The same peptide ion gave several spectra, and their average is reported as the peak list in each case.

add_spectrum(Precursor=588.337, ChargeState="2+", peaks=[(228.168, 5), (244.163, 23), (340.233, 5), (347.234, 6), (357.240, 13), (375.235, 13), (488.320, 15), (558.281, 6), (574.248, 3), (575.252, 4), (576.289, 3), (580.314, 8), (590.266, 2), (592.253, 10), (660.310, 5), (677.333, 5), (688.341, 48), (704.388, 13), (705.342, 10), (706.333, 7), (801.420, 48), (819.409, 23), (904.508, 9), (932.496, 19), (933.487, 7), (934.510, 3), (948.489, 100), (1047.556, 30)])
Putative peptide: KVFITDDLPK
How sure: 0.99
Chemical formula: C55H90N12O16 | Intensity explained: 84% | Residues whose order the peaks leave open: T5-D6, P9-K10
Interpreted peaks:
mz,ion
228.17,b(2)+
244.16,y(2)+
347.23,a(3)+
357.24,y(3)+
375.24,b(3)+
488.32,b(4)+
688.34,y(6)+
704.39,b(6)+
801.42,y(7)+
819.41,b(7)+
904.51,a(8)+
932.50,b(8)+
933.49,b(8)+ isotope
948.49,y(8)+
1047.56,y(9)+

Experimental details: This sample is of Zea mays origin. Ion dissociation was performed by CID.